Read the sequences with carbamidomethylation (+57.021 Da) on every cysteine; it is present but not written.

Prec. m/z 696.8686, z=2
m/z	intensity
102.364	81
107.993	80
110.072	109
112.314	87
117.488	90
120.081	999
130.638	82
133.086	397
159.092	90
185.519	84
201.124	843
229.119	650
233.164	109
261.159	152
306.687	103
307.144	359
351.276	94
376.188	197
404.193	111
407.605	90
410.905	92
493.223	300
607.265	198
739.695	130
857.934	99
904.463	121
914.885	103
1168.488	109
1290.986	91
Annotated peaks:
| m/z | ion |
|---|---|
| 307.144 | y2 +CK |
| 493.223 | y3 +W |
| 607.265 | y4 +N |
| 229.119 | b2 +DI |
| 376.188 | b3 +F |
| 201.124 | a2 |
| 233.164 | internal IF-CO |
| 261.159 | internal IF |
| 120.081 | immonium F |
| 159.092 | immonium W |
Proposed sequence: DIFLALLNWCK (99%)
Monoisotopic mass: 1391.7271 Da; Mass error: -3.2 ppm; Explained intensity: 64%; Cleavages seen: 5 of 10; Source protein: BTB/POZ domain-containing protein 9 (BTBD9, Q96Q07); Residues: 201-211; Species: Homo sapiens; Measured neutral mass: 1391.723 Da; Order not shown by the fragments: D1-I2, L4-L7, C10-K11

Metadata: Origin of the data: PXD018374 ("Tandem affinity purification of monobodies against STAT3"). Sample: Homo sapiens. Acquisition was done on Q Exactive.